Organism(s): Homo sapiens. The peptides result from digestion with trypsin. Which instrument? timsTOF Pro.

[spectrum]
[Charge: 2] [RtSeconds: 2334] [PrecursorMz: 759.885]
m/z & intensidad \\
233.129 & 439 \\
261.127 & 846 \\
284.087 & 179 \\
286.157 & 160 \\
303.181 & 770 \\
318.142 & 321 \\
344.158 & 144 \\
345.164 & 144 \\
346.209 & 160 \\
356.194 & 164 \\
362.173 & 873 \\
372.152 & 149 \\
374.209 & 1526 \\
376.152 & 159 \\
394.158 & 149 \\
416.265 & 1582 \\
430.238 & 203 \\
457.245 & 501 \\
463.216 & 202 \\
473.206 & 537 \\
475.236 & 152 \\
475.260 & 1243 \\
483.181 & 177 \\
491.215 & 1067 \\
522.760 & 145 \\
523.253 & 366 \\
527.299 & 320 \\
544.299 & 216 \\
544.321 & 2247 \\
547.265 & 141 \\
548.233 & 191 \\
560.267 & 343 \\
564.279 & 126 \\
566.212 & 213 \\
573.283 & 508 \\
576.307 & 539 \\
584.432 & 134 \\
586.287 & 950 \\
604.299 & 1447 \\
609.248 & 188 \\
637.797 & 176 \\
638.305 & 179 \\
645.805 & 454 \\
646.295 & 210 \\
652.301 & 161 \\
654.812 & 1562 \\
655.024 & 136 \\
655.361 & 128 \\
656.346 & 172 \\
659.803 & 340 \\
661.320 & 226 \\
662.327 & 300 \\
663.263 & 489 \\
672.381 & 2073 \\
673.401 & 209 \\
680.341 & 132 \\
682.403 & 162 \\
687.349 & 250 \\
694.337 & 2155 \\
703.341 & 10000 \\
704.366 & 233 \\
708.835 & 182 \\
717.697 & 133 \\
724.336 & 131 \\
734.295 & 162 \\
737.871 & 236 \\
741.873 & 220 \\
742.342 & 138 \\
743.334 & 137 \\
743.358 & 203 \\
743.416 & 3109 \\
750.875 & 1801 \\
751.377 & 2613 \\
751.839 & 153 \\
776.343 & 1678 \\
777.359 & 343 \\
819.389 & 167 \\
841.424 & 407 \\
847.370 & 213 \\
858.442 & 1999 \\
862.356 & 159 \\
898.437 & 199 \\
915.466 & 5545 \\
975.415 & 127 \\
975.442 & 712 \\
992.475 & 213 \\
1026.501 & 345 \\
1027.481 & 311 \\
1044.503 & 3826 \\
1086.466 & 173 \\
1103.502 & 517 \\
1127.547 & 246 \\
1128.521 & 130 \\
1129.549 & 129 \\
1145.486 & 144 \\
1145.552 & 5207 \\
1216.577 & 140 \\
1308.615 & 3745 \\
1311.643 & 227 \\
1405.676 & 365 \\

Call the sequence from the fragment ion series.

Precursor at m/z 759.885 and 2+, hence neutral mass 1517.755 Da.

y-ion ladder, read starting at the C-terminus, from H2O plus a proton (19.018):
y2 303.181: +284.163 = maybe Q + R; order not shown
y3 416.265: +113.084 = L/I
y4 544.321: +128.056 = Q
y5 672.381: +128.060 = Q
y6 743.416: +71.035 = A
y7 858.442: +115.026 = D
y8 915.466: +57.024 = G
y9 1044.503: +129.037 = E
y10 1145.552: +101.049 = T
y11 1308.615: +163.063 = Y
y12 1405.676: +97.061 = P
Final y -> MH+: 113.09 = L/I

Series: b; read from: N-terminus; start: a proton (1.007):
b ion 374.209: +373.202 = a gap, left open
b ion 475.260: +101.051 = T
b ion 604.299: +129.039 = E
b ion 661.320: +57.021 = G
b ion 776.343: +115.023 = D
b ion 847.370: +71.027 = A
b ion 975.442: +128.072 = Q
b ion 1103.502: +128.060 = Q
b ion 1216.577: +113.075 = L/I
MH+ less water exceeds the last b ion by 284.18, corresponding to maybe Q + R; order not shown

These steps get as far as LPYTEGDAQQL<284.163>, leaving the gaps open. I and L are not distinguished.

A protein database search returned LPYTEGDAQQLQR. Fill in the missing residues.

QR accounts for the 284.163 gap (calc. 284.160).
The whole peptide comes to 1517.747 Da, against 1517.755 measured.

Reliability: high, 99%
Assigned peaks:
303.18 y2
344.16 internal PYT-H2O
346.21 a3
356.19 b3-H2O
362.17 internal PYT
372.15 internal GDAQ
374.21 b3
416.27 y3
457.25 b4-H2O
475.26 b4
491.22 internal PYTE
522.76 y9^2
527.30 y4-NH3
544.32 y4
548.23 internal PYTEG
564.28 y10-H2O^2
573.28 y10^2
576.31 a5
586.29 b5-H2O
604.30 b5
645.81 y11-H2O^2
646.30 y11-NH3^2
654.81 y11^2
655.36 y5-NH3
661.32 b6
663.26 internal PYTEGD
672.38 y5
694.34 y12-H2O^2
703.34 y12^2
743.42 y6
750.88 p-H2O^2
751.38 p-NH3^2
776.34 b7
819.39 a8
841.42 y7-NH3
847.37 b8
858.44 y7
898.44 y8-NH3
915.47 y8
975.44 b9
1026.50 y9-H2O
1027.48 y9-NH3
1044.50 y9
1086.47 b10-NH3
1103.50 b10
1127.55 y10-H2O
1128.52 y10-NH3
1145.55 y10
1216.58 b11
1308.62 y11
1405.68 y12